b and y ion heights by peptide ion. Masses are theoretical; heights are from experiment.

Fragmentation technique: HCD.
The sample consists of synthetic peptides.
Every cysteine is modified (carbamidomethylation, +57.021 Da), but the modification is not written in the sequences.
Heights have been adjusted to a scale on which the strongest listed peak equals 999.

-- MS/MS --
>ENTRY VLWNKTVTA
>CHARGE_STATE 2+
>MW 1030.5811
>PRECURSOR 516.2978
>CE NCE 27
#mz, Relative intensity, ion
191.103, 410, y2
213.160, 430, b2
371.716, 10, b6^2
399.239, 30, b3
410.222, 170, y7^2
466.764, 80, y8^2
471.774, 40, b8^2
513.282, 20, b4
519.314, 100, y5
633.357, 280, y6
641.377, 30, b5
742.425, 100, b6
819.436, 999, y7
841.493, 180, b7
932.520, 100, y8
942.541, 40, b8

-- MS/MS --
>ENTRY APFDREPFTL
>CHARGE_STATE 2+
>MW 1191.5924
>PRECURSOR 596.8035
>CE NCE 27
#mz, Relative intensity, ion
132.102, 120, y1
169.097, 220, b2
233.150, 619, y2
316.166, 40, b3
358.672, 30, b6^2
380.218, 20, y3
407.198, 90, b7^2
477.271, 130, y4
480.732, 300, b8^2
512.759, 40, y8^2
531.256, 599, b9^2
561.285, 999, y9^2
587.294, 60, b5
606.313, 20, y5
716.336, 320, b6
762.414, 70, y6
813.389, 50, b7
877.441, 210, y7
960.457, 849, b8
1024.510, 699, y8
1061.505, 180, b9
1121.563, 70, y9

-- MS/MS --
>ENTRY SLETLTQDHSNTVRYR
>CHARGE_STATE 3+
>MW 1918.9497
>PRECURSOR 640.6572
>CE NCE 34
#mz, Relative intensity, ion
175.119, 250, y1
201.123, 480, b2
330.166, 80, b3
338.182, 80, y2
431.214, 70, b4
448.241, 120, y7^2
516.770, 919, y8^2
574.284, 140, y9^2
638.313, 190, y10^2
688.837, 709, y11^2
745.379, 400, y12^2
795.903, 789, y13^2
860.424, 999, y14^2
895.474, 80, y7
1032.533, 50, y8

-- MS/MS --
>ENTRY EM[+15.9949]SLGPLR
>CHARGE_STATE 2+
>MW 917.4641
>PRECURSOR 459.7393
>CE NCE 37
#mz, Relative intensity, ion
175.119, 220, y1
277.085, 40, b2
288.203, 30, y2
364.117, 20, b3
385.256, 210, y3
442.277, 999, y4
555.361, 230, y5
642.393, 589, y6

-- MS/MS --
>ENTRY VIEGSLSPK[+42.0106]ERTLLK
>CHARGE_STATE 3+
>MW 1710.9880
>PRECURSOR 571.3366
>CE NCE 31
#mz, Relative intensity, ion
147.113, 70, y1
213.160, 190, b2
260.197, 50, y2
342.202, 10, b3
474.329, 10, y4
513.819, 230, y8^2
557.335, 210, y9^2
613.877, 90, y10^2
630.430, 40, y5
657.393, 90, y11^2
685.904, 430, y12^2
750.425, 999, y13^2
759.472, 30, y6
806.967, 140, y14^2
929.578, 20, y7
1026.631, 350, y8
1113.663, 170, y9
1226.747, 10, y10

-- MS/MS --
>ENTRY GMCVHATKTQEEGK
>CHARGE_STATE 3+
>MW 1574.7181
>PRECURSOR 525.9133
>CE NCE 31
#mz, Relative intensity, ion
147.113, 40, y1
189.069, 80, b2
204.134, 180, y2
333.177, 70, y3
346.167, 30, y6^2
349.100, 150, b3
410.214, 40, y7^2
448.168, 10, b4
460.738, 50, y8^2
462.219, 60, y4
496.256, 80, y9^2
564.786, 599, y10^2
585.227, 60, b5
590.278, 60, y5
614.320, 250, y11^2
622.282, 10, b11^2
656.264, 50, b6
686.803, 40, b12^2
691.326, 170, y6
694.335, 999, y12^2
715.314, 10, b13^2
757.312, 60, b7
819.421, 60, y7
885.407, 20, b8
920.468, 130, y8
991.505, 140, y9
1128.564, 50, y10

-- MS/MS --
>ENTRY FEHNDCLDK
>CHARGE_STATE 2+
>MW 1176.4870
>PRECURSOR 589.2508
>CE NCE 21
#mz, Relative intensity, ion
147.113, 70, y1
262.140, 50, y2
277.118, 90, b2
414.177, 100, b3
451.195, 999, y7^2
515.717, 110, y8^2
528.220, 20, b4
535.254, 70, y4
643.247, 60, b5
650.281, 30, y5
764.324, 150, y6
803.278, 20, b6
901.383, 170, y7
916.362, 40, b7
1031.389, 110, b8

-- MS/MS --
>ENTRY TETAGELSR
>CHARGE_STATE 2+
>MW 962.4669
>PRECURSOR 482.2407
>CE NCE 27
#mz, Relative intensity, ion
175.119, 20, y1
231.098, 460, b2
262.151, 50, y2
332.145, 80, b3
367.196, 50, y7^2
375.235, 70, y3
504.278, 40, y4
561.299, 380, y5
632.336, 290, y6
733.384, 999, y7
862.427, 30, y8

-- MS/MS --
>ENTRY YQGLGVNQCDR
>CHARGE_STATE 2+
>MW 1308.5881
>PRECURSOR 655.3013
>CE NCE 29
#mz, Relative intensity, ion
175.119, 70, y1
290.146, 20, y2
292.129, 310, b2
346.643, 10, y5^2
349.151, 260, b3
450.177, 50, y3
462.235, 20, b4
481.230, 20, y8^2
509.740, 30, y9^2
573.770, 30, y10^2
578.235, 60, y4
692.278, 290, y5
791.346, 90, y6
848.368, 599, y7
961.452, 110, y8
1018.473, 999, y9
1146.532, 20, y10

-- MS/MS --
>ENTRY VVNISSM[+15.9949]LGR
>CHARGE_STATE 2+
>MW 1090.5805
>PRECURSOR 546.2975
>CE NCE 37
#mz, Relative intensity, ion
175.119, 145, y1
199.144, 806, b2
232.140, 97, y2
313.187, 677, b3
345.224, 113, y3
426.271, 32, b4
492.260, 48, y4
579.292, 258, y5
666.324, 999, y6
779.408, 226, y7
893.451, 500, y8
992.519, 32, y9

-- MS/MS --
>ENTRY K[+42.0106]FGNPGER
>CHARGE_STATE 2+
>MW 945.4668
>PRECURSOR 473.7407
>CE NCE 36
#mz, Relative intensity, ion
175.119, 320, y1
229.622, 10, y4^2
304.162, 20, y2
318.181, 70, b2
361.183, 20, y3
375.203, 80, b3
458.236, 490, y4
572.279, 70, y5
629.300, 999, y6
776.369, 509, y7

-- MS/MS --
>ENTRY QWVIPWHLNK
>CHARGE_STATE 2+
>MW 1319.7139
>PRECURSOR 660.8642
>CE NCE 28
#mz, Relative intensity, ion
147.113, 40, y1
261.156, 70, y2
315.145, 110, b2
374.240, 30, y3
397.719, 70, y6^2
414.214, 150, b3
454.261, 20, y7^2
511.299, 100, y4
527.298, 20, b4
587.811, 20, b9^2
596.835, 30, y9^2
697.378, 40, y5
794.431, 999, y6
907.515, 180, y7
1006.583, 230, y8
1060.573, 10, b8
1192.663, 10, y9